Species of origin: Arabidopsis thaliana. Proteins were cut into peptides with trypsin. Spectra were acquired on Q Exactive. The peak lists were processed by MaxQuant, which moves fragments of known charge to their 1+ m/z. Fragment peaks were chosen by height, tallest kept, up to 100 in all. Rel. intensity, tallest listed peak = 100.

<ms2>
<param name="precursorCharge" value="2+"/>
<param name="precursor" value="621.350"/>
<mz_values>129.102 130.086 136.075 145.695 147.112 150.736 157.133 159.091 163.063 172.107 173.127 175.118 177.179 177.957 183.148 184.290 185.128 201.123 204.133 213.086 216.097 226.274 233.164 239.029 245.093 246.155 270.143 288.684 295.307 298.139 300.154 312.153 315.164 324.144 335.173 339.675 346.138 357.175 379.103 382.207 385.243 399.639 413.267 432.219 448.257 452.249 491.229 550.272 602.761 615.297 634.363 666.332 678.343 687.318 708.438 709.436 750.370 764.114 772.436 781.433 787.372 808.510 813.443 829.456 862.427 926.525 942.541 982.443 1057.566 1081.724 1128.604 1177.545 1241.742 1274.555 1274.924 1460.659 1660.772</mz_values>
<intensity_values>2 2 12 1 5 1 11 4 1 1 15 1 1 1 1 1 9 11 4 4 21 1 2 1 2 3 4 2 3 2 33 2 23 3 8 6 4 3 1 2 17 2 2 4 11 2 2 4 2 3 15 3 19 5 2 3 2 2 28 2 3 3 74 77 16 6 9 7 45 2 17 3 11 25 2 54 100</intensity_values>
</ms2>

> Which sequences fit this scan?
IADIGPNIIMGK (0.99)

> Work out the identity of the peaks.
y(1)-H2O+ = 129.102; y(1)-NH3+ = 130.086; y(1)+ = 147.112; a(2)+ = 157.133; b(2)+ = 185.128; y(2)+ = 204.133; b(3)+ = 300.154; y(3)+ = 335.173; ADIG internal = 357.175; IGPN internal = 382.207; y(4)+ = 448.257; b(5)-H2O+ = 452.249; y(7)+ = 772.436; y(8)+ = 829.456; y(9)+ = 942.541; y(10)+ = 1057.566; y(11)+ = 1128.604

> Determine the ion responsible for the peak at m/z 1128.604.
The ion y(11)+ accounts for m/z 1128.604: the last 11 residues (ADIGPNIIMGK), charge 1+.

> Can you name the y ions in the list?
y1, y2, y3, y4, y7, y8, y9, y10 and y11.

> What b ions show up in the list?
b2 and b3.